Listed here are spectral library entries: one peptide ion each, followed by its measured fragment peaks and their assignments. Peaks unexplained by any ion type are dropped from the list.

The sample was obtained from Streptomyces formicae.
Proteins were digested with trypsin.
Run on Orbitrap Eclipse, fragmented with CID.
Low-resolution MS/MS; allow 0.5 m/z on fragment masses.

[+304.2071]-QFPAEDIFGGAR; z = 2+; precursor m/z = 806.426
405.2	6	a(1)
433.2	47	b(1)
552.4	14	a(2)
580.3	53	b(2)
620.4	89	y(6)
621.2	9	y(6) isotope
677.2	6	b(3)
735.3	19	y(7)
797.3	26	prec-H2O^2+
877.4	16	b(5)
974.4	6	b(6)-H2O
992.5	84	b(6)
993.4	6	b(6) isotope
1032.5	100	y(10)
1033.3	10	y(10) isotope
1105.6	12	b(7)
1161.5	6	y(11)-H2O
1179.6	62	y(11)
1180.5	12	y(11) isotope
1252.6	15	b(8)
1309.8	7	b(9)
1437.6	11	b(11)
1438.7	5	b(11) isotope
Confidence: 99%

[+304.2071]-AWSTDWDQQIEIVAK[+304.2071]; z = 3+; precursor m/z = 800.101
376.3	2	b(1)
451.3	50	y(1)
452.3	10	y(1) isotope
504.4	4	y(2)-H2O
522.4	75	y(2)
523.3	16	y(2) isotope
562.3	3	b(2)
603.4	4	y(3)-H2O
621.4	29	y(3)
622.5	12	y(3) isotope
711.8	10	b(9)^2+
734.6	10	y(4)
750.4	2	b(4)
768.8	27	b(10)^2+
833.4	37	b(11)^2+
863.5	6	y(5)
864.6	4	y(5) isotope
875.8	2	y(12)^2+
889.4	36	b(12)^2+
939.5	100	b(13)^2+
975.0	81	b(14)^2+
1051.4	3	b(6)
1294.6	2	b(8)
1422.6	4	b(9)
1423.6	3	b(9) isotope
1535.7	3	b(10)
Confidence: 99%

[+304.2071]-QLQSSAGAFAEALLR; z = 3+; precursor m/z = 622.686
288.2	33	y(2)
401.4	23	y(3)
410.3	5	y(7)^2+
433.3	9	b(1)
472.4	20	y(4)
473.4	6	y(4) isotope
479.8	6	b(7)-H2O^2+
488.9	74	b(7)^2+
524.4	100	b(8)^2+
546.4	9	b(2)
587.8	6	y(12)-H2O^2+
596.9	9	y(12)^2+
597.8	40	b(9)^2+
601.4	38	y(5)
602.5	5	y(5) isotope
633.4	15	b(10)^2+
672.5	55	y(6)
673.4	12	y(6) isotope
674.4	20	b(3)
698.1	31	b(11)^2+
733.4	60	b(12)^2+
761.5	6	b(4)
790.0	62	b(13)^2+
819.6	46	y(7)
820.5	14	y(7) isotope
846.5	32	b(14)^2+
890.5	10	y(8)
947.6	38	y(9)
948.6	16	y(9) isotope
1018.5	7	y(10)
1047.6	10	b(8)
Confidence: 99%

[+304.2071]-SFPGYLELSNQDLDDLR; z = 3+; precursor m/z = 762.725
288.2	18	y(2)
485.3	38	b(6)^2+
518.3	45	y(4)
519.3	17	y(4) isotope
539.4	53	b(2)
549.8	100	b(7)^2+
606.3	64	b(8)^2+
631.4	23	y(5)
649.9	35	b(9)^2+
856.5	47	b(5)
885.4	33	b(13)^2+
969.5	20	b(6)
988.4	33	y(8)
1057.0	45	b(16)^2+
1057.5	29	y(9)-H2O
1075.5	58	y(9)
1076.5	45	y(9) isotope
1098.6	34	b(7)
1099.7	26	b(7) isotope
1211.7	17	b(8)
Confidence: 99%

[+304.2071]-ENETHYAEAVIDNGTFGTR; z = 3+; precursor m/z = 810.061
458.2	30	b(5)^2+
539.8	54	b(6)^2+
540.4	38	y(10)^2+
575.2	34	b(7)^2+
575.8	38	y(11)^2+
638.3	13	y(6)
639.8	56	b(8)^2+
640.3	67	y(12)^2+
675.3	100	b(9)^2+
725.3	92	b(10)^2+
752.3	32	y(7)
753.3	16	y(7) isotope
778.3	18	b(4)
779.3	9	b(4) isotope
781.3	25	b(11)^2+
838.9	15	b(12)^2+
867.4	45	y(8)
868.4	23	y(8) isotope
876.9	9	y(16)^2+
915.3	12	b(5)
980.5	70	y(9)
1048.9	12	b(16)^2+
1079.5	46	y(10)
1080.6	29	y(10) isotope
1118.5	10	b(18)-H2O^2+
1150.6	29	y(11)
1151.5	25	y(11) isotope
1279.6	20	y(12)
1350.6	19	y(13)
1513.6	9	y(14)
Confidence: 99%